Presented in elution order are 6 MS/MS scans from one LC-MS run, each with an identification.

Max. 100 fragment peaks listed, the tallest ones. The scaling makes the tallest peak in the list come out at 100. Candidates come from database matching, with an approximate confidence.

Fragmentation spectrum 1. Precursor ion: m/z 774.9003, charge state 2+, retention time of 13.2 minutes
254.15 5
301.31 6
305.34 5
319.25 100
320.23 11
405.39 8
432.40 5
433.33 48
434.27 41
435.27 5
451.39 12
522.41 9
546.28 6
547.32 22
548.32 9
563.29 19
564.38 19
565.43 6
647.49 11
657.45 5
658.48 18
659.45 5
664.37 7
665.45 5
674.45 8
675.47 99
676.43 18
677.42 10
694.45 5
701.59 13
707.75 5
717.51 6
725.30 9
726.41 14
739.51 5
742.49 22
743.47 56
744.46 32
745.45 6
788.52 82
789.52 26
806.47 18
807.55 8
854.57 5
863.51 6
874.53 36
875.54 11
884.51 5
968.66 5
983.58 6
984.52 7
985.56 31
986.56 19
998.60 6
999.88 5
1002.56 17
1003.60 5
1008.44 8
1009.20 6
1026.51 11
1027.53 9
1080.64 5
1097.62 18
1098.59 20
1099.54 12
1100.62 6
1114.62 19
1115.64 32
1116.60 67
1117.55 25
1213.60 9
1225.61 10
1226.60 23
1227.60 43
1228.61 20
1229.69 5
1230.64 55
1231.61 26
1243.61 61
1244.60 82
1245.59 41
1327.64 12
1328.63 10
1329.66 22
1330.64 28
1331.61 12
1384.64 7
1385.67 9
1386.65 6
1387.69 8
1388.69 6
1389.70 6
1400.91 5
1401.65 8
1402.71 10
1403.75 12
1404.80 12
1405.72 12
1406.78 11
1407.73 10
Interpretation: [iTRAQ8plex]-QNQIPTEDGSR
Conf.: confident, 99%
Calculated monoisotopic mass: 1547.7847 Da | Intensity explained: 50% | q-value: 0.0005
Ion assignments:
301.31	y3-18
319.25	y3
405.39	a1
433.33	b1
434.27	y4
435.27	y4 M+1
546.28	y5-17
547.32	b2
548.32	b2 M+1
563.29	y5
647.49	a3
657.45	b3-18
658.48	b3-17
659.45	b3-17 M+1
664.37	y6
675.47	b3
676.43	b3 M+1
788.52	b4
789.52	b4 M+1
874.53	y8
875.54	y8 M+1
968.66	b6-18
984.52	y9-18
985.56	y9-17
1002.56	y9
1003.60	y9 M+1
1097.62	b7-18
1098.59	b7-17 or y10-18
1115.64	b7
1116.60	y10
1117.55	y10 M+1
1213.60	b8-17
1230.64	b8
1231.61	b8 M+1

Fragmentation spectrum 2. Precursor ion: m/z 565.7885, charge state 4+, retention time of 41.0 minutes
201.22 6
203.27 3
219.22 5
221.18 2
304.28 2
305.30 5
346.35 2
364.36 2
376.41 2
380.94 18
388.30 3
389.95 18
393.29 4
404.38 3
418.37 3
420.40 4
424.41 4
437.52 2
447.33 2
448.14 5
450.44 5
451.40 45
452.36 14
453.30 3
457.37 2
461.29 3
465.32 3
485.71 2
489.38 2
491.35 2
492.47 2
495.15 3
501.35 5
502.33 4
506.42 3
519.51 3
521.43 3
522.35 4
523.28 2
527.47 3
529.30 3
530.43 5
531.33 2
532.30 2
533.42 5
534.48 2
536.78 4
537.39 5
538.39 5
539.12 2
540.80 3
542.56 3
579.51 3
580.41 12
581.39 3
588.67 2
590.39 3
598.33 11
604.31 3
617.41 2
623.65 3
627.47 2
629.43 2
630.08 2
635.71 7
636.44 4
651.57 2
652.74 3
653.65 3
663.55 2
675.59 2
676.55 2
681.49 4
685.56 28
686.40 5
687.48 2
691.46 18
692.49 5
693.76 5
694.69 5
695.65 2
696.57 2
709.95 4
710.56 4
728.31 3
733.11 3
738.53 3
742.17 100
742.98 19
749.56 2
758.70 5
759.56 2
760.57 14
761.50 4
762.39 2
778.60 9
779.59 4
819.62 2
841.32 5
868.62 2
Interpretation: [iTRAQ8plex]-C[Carbamidomethyl]DM[Oxidation]EEERVIPTEK[iTRAQ8plex]
Conf.: confident, 98%
Calculated monoisotopic mass: 2259.1336 Da | Intensity explained: 43% | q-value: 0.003
Ion assignments:
389.95	y4^2
451.40	y1
452.36	y1 M+1
465.32	b1
580.41	y2 or b2
681.49	y3
685.56	b8^2
742.17	b9^2
760.57	y4-18
778.60	y4
779.59	y4 M+1

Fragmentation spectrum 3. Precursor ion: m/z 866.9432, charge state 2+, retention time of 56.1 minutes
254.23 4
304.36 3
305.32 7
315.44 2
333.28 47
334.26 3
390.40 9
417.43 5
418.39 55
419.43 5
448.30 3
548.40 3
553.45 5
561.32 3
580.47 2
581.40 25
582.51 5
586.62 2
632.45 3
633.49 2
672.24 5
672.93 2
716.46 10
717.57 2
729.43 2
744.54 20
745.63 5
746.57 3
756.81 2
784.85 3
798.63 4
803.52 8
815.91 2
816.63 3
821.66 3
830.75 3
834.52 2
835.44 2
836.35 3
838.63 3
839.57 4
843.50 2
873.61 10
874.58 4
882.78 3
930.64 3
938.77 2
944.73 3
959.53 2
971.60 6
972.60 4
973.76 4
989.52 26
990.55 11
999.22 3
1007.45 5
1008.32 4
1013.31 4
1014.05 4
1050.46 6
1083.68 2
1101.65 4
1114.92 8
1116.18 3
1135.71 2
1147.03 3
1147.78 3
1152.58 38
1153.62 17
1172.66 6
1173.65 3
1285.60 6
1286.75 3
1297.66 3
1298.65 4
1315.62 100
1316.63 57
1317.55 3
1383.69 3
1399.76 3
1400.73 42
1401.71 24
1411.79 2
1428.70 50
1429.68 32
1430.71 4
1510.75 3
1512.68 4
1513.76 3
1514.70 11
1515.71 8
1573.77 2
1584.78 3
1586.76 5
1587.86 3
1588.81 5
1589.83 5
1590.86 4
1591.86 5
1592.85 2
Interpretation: [iTRAQ8plex]-IYYEGGNALDGTR
Conf.: confident, 99%
Calculated monoisotopic mass: 1731.8735 Da | Intensity explained: 65% | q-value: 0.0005
Ion assignments:
333.28	y3
390.40	a1
418.39	b1
419.43	b1 M+1
448.30	y4
553.45	a2
561.32	y5
581.40	b2
582.51	b2 M+1
632.45	y6
716.46	a3
729.43	y7-17
744.54	b3
745.63	b3 M+1
803.52	y8
843.50	y9-17
873.61	b4
874.58	b4 M+1
930.64	b5
959.53	a6
971.60	y10-18
972.60	y10-18 M+1
989.52	y10
990.55	y10 M+1
1083.68	b7-18
1101.65	b7
1152.58	y11
1153.62	y11 M+1
1172.66	b8
1173.65	b8 M+1
1297.66	y12-18
1298.65	y12-17
1315.62	y12
1316.63	y12 M+1
1383.69	b10-17
1400.73	b10
1401.71	b10 M+1

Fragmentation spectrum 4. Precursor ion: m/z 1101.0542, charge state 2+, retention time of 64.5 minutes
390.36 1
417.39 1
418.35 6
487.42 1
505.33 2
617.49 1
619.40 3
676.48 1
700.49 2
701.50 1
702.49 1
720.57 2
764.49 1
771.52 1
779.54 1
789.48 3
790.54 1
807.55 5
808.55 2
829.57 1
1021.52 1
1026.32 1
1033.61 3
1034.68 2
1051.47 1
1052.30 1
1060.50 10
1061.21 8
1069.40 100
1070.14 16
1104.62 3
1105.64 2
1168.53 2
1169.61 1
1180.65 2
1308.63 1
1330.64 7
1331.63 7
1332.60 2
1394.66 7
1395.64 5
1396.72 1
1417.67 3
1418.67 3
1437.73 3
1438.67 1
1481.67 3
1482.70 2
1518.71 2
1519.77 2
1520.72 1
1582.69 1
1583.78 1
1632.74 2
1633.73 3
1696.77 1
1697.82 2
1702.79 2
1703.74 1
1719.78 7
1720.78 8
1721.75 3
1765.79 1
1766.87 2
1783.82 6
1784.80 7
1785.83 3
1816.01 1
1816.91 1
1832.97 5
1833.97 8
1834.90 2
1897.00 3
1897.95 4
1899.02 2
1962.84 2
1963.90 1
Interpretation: [iTRAQ8plex]-LSNTSPEFQEM[Oxidation]SLLER
Conf.: confident, 99%
Calculated monoisotopic mass: 2200.0989 Da | Intensity explained: 20% | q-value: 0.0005
Ion assignments:
418.35	b1
619.40	b3
720.57	b4
789.48	b5-18
807.55	b5
808.55	b5 M+1
1033.61	b7
1034.68	b7 M+1
1168.53	y9
1169.61	y9 M+1
1180.65	b8
1394.66	y11
1395.64	y11 M+1
1437.73	b10
1438.67	b10 M+1
1481.67	y12
1482.70	y12 M+1
1783.82	y15
1897.95	b14
1899.02	b14 M+1

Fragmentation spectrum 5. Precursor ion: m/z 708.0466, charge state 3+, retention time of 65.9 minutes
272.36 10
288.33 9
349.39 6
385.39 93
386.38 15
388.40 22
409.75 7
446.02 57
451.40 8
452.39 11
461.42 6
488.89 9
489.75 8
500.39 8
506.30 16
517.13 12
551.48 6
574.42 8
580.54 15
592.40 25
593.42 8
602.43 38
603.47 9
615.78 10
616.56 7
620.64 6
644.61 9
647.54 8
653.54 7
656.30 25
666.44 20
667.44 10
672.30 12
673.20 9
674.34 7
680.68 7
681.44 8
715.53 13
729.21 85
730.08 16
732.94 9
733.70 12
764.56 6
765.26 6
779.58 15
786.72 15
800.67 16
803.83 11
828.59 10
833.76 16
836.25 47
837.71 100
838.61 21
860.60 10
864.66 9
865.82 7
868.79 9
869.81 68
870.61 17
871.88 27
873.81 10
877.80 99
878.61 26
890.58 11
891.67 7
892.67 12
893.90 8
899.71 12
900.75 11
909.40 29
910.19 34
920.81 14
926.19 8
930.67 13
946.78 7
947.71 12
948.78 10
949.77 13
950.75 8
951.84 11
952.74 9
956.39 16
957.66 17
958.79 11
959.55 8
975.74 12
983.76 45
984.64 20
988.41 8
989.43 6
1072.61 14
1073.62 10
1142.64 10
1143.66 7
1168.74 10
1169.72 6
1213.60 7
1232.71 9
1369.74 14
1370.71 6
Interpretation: [iTRAQ8plex]-M[Oxidation]VDLLAGPDAYRDLPR
Conf.: confident, 99%
Calculated monoisotopic mass: 2121.1195 Da | Intensity explained: 34% | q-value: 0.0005
Ion assignments:
272.36	y2
385.39	y3
386.38	y3 M+1
446.02	y7^2
452.39	b1
500.39	y4
551.48	b2
580.54	y10^2
615.78	y11^2
656.30	y5
666.44	b3
667.44	b3 M+1
672.30	y12^2
729.21	y13^2
779.58	b4
786.72	y14^2
836.25	y15^2
869.81	b13^2
890.58	y7
891.67	y7 M+1
892.67	b5
926.19	b14^2
1213.60	y11-17
1232.71	b9

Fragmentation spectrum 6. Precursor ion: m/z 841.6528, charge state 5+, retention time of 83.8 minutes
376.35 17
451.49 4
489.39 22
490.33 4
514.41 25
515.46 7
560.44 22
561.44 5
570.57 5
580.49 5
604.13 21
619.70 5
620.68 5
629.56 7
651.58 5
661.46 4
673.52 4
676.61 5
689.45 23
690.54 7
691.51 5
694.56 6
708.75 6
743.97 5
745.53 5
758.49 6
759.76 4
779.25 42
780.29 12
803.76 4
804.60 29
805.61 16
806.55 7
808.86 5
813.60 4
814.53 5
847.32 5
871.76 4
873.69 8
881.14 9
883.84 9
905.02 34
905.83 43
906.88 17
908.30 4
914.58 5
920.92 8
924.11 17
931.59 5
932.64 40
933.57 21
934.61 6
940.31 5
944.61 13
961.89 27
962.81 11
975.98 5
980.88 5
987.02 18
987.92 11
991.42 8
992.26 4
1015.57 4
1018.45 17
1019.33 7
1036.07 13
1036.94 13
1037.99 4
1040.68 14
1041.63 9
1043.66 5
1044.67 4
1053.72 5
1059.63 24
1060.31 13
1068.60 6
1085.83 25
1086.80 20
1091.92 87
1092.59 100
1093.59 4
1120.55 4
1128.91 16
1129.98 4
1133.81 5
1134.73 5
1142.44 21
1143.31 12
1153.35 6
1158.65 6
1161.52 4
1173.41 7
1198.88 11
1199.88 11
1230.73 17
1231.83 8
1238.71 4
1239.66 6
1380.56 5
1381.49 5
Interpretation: [iTRAQ8plex]-ALAEDQPGC[Carbamidomethyl]ELTRPEVVIIHDAVRPFVEEDILLR
Conf.: confident, 99%
Calculated monoisotopic mass: 4203.2305 Da | Intensity explained: 47% | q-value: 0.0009
Ion assignments:
376.35	b1
489.39	b2
490.33	b2 M+1
514.41	y4
515.46	y4 M+1
560.44	b3
561.44	b3 M+1
629.56	y5
689.45	b4
690.54	b4 M+1
758.49	y6
779.25	y13^2
804.60	b5
805.61	b5 M+1
873.69	b13^2
883.84	b21^3
905.02	y15^2
914.58	b6-18
932.64	b6
933.57	b6 M+1
961.89	y16^2
1018.45	y17^2
1036.07	b16^2
1068.60	b8-18
1085.83	b17^2
1091.92	y28^3
1142.44	b18^2
1198.88	b19^2
1230.73	y10
1231.83	y10 M+1

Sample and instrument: The specimen is from Rattus rattus. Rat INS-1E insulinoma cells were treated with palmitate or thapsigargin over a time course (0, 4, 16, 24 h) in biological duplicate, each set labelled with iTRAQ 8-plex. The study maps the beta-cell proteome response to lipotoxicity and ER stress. Sample details: material: INS-1E insulinoma cells; strain: INS-1E. enzyme=trypsin. Run on LTQ Orbitrap Velos, fragmented with CID. Low-resolution MS/MS; allow 0.5 m/z on fragment masses.